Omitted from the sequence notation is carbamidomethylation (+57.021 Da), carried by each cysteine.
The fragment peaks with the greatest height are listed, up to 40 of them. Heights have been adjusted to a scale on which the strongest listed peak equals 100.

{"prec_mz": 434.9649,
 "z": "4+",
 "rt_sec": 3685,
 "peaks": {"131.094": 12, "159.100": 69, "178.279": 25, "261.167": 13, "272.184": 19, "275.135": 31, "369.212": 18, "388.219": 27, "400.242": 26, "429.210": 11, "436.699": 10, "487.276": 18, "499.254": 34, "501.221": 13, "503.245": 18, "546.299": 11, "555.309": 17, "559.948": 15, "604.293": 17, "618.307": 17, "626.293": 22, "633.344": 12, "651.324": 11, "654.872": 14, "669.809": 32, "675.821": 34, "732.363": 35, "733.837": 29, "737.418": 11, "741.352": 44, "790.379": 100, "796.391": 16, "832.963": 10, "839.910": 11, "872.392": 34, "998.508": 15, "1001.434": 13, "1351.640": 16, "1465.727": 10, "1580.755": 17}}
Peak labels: z1+ (159.100), z2+ (272.184), c2+ (275.135), z6++ (369.212), c3+ (388.219), z3+ (400.242), c7++ (436.699), z4+ (487.276), z8++ (499.254), c8++ (501.221), c4+ (503.245), c5+ (604.293), z10++ (618.307), c10++ (626.293), c11++ (669.809), z11++ (675.821), z12++ (732.363), c12++ (733.837), z6+ (737.418), c6+ (741.352), c13++ (790.379), z13++ (796.391), c7+ (872.392), z8+H+ (998.508), c8+ (1001.434), z11+H+ (1351.640)
Sequences that fit:
#1 EQLDTHMELHSQLR (0.99)
Calculated mass: 1735.8312 Da | Error: -0.4 ppm | Matched intensity: 79% | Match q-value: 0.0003 | From protein: Microtubule-actin cross-linking factor 1, isoforms 6/7 (Macf1, Q69ZZ9) | Protein positions: 2289-2302 | Measured neutral mass: 1735.830 Da | Order not fixed by the main ion series: L9-H10

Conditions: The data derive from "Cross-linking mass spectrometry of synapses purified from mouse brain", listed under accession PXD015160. Sample source (organism): Mus musculus. Recorded for this sample: material: hippocampal synaptosomes; treatment: DSSO cross-linking. For digestion, trypsin was used. Setup: LTQ Orbitrap, ETD.